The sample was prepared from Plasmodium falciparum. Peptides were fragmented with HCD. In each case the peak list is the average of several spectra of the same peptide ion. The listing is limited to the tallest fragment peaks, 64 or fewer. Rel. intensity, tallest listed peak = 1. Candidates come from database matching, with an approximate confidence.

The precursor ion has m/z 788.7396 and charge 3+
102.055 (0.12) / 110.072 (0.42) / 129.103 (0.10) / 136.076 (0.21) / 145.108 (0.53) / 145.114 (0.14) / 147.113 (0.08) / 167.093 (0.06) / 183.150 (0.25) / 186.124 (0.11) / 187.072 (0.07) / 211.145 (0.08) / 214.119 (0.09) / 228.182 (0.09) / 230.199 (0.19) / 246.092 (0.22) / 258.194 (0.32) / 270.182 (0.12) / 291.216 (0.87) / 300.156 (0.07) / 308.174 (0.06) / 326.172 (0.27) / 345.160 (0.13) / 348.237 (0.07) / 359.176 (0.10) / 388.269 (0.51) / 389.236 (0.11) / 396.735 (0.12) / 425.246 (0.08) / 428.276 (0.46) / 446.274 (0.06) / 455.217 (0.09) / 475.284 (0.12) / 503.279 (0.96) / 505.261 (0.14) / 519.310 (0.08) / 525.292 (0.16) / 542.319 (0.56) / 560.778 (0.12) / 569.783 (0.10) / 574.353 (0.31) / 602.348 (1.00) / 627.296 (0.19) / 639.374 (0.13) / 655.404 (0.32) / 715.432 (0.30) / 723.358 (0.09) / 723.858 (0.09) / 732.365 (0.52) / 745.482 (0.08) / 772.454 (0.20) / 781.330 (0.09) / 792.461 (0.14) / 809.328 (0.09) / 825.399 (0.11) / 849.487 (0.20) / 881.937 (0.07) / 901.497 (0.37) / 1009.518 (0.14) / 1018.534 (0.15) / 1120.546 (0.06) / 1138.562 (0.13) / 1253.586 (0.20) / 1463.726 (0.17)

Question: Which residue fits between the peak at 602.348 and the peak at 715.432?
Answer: Observed 113.084, residue mass 113.084, matched to leucine or isoleucine (L/I).

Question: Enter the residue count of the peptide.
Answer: Number of residues: 18.

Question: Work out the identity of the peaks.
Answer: 291.216 (y1); 428.276 (y2); 542.319 (y3); 655.404 (y4); 792.461 (y5); 396.735 (y5^2+); 849.487 (y6); 425.246 (y6^2+); 1009.518 (y7); 505.261 (y7^2+); 1138.562 (y8); 569.783 (y8^2+); 1253.586 (y9); 627.296 (y9^2+); 1463.726 (y11); 732.365 (y11^2+); 825.399 (y13^2+); 881.937 (y14^2+); 258.194 (b1); 389.236 (b2); 503.279 (b3); 602.348 (b4); 715.432 (b5); 772.454 (b6); 901.497 (b7); 525.292 (y3-NH3); 1120.546 (y8-H2O); 560.778 (y8-H2O^2+); 723.358 (y11-H2O^2+); 723.858 (y11-NH3^2+); 230.199 (a1); 475.284 (a3); 574.353 (a4); 183.150 (int. PI-CO); 186.124 (int. NV-CO); 187.072 (int. GE); 211.145 (int. PI); 214.119 (int. NV); 246.092 (int. MN); 270.182 (int. VIG); 300.156 (int. IGE); 308.174 (int. GHI); 326.172 (int. PID); 345.160 (int. MNV); 455.217 (int. EPID); 102.055 (imm(E)); 110.072 (imm(H)); 145.108 (tag ion)

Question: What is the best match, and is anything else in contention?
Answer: [+144.1021]-IMNVIGEPIDEC[+57.0215]GHINHK[+144.1021]
Est. probability: 99%

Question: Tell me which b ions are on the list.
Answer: b1, b2, b3, b4, b5, b6 and b7.